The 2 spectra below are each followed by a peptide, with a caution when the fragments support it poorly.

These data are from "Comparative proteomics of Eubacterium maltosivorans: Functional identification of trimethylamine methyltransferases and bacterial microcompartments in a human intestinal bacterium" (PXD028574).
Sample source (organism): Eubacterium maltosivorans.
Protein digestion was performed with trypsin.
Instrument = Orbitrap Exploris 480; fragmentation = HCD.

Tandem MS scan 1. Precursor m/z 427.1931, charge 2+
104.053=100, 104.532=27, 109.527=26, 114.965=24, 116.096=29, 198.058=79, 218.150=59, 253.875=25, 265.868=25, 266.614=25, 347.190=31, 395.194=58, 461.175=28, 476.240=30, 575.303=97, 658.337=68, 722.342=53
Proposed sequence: MM(ox)VEEAK
Est. probability: 80%
Could also be: M(ox)MVEEAK 15%
Too few site-determining ions to place the modification firmly.
Protein: Methyltetrahydrofolate cobalamin methyltransferase (CPZ25_011950, A0A4P9C8U9)
Residues: 144-150
Neutral mass: 852.372 Da
Peaks accounted for for the leading candidate:
m/z 104.053: immonium M
m/z 575.303: y5
m/z 658.337: y6-CH4SO
m/z 218.150: y2
m/z 395.194: precursor-CH4SO^2+
m/z 722.342: y6
m/z 347.190: y3
m/z 476.240: y4

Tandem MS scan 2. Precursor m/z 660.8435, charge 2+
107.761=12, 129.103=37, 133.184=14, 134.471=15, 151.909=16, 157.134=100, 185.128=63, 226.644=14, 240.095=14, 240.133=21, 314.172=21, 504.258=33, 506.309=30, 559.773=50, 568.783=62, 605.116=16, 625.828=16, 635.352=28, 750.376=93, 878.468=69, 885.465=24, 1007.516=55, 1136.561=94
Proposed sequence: AIEEKDEAFIR
Est. probability: 99%
Matched intensity: 78%
Backbone bonds with an ion: 6 of 10
Protein: Methyltetrahydrofolate cobalamin methyltransferase (CPZ25_011950, A0A4P9C8U9)
Residues: 18-28
Neutral mass: 1319.672 Da
Peaks accounted for:
m/z 157.134: a2
m/z 1136.561: y9
m/z 750.376: y6
m/z 878.468: y7
m/z 185.128: b2
m/z 568.783: y9^2+
m/z 1007.516: y8
m/z 559.773: y9-H2O^2+
m/z 504.258: y8^2+
m/z 506.309: y4
m/z 635.352: y5
m/z 314.172: b3